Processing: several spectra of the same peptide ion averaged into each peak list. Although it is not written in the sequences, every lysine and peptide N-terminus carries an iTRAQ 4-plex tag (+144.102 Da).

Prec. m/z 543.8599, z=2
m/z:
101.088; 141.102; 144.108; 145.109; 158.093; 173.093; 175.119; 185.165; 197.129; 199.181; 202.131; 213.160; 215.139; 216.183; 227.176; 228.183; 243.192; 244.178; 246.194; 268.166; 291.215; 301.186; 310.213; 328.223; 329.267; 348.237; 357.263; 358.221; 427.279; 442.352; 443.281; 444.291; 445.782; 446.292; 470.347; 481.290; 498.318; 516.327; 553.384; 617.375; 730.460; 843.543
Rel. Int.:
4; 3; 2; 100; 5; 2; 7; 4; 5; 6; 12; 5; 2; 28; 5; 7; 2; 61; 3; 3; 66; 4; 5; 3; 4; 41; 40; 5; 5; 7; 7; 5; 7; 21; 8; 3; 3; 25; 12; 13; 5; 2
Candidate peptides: {"VLITAPGK": "50%", "VIITAPGK": "50%"}
The I/L forms fit the peaks equally well.
Ion assignments, assuming the first: {"y1+": 291.22, "y2+": 348.24, "y4+": 516.33, "y5+": 617.38, "y6+": 730.46, "y7+": 843.54, "b1+": 244.18, "b2+": 357.26, "b3+": 470.35, "y3-H2O+": 427.28, "y4-H2O+": 498.32, "b4-H2O+": 553.38, "a1+": 216.18, "a2+": 329.27, "a3+": 442.35, "internal TA": 173.09, "internal IT-H2O": 197.13, "internal LI-CO": 199.18, "internal IT": 215.14, "internal LI": 227.18, "internal LIT-H2O": 310.21, "internal LIT": 328.22, "cleaved tag": 145.11}

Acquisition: The sample was obtained from Arabidopsis thaliana. Spectra were acquired by HCD fragmentation.